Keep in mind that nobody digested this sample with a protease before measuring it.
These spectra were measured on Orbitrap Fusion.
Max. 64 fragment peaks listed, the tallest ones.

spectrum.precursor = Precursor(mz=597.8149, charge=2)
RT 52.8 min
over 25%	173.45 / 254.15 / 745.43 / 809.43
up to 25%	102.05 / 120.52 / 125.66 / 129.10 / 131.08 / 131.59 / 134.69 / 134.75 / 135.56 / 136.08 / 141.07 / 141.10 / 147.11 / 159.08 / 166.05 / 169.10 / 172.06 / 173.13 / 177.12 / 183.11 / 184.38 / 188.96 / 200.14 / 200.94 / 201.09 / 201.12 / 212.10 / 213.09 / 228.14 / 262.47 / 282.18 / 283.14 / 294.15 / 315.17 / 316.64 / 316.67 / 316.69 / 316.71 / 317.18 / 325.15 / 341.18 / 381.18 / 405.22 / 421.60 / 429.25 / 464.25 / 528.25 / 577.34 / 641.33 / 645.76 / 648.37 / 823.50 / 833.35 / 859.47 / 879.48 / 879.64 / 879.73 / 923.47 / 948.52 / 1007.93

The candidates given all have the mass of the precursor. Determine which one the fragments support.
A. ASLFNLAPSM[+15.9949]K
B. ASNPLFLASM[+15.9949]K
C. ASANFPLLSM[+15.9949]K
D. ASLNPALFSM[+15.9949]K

It's D: ASLNPALFSM[+15.9949]K. The counts of b and y ions that match are 5 for A, 4 for B, 4 for C and 9 for D.

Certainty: 0.99
Peak annotations: {"y(1)-H2O": 129.10, "a(2)": 131.08, "b(2)-H2O": 141.07, "y(1)": 147.11, "b(2)": 159.08, "b(3)-H2O": 254.15, "internal PAL": 282.18, "internal NPA": 283.14, "y(2)": 294.15, "internal SLN": 315.17, "y(3)-CH4SO": 317.18, "y(3)": 381.18, "y(7)^2": 405.22, "internal PALF": 429.25, "y(4)-CH4SO": 464.25, "y(4)": 528.25, "y(5)-CH4SO": 577.34, "y(5)": 641.33, "y(6)-CH4SO": 648.37, "y(7)-CH4SO": 745.43, "y(7)": 809.43, "y(8)-CH4SO": 859.47, "y(8)": 923.47}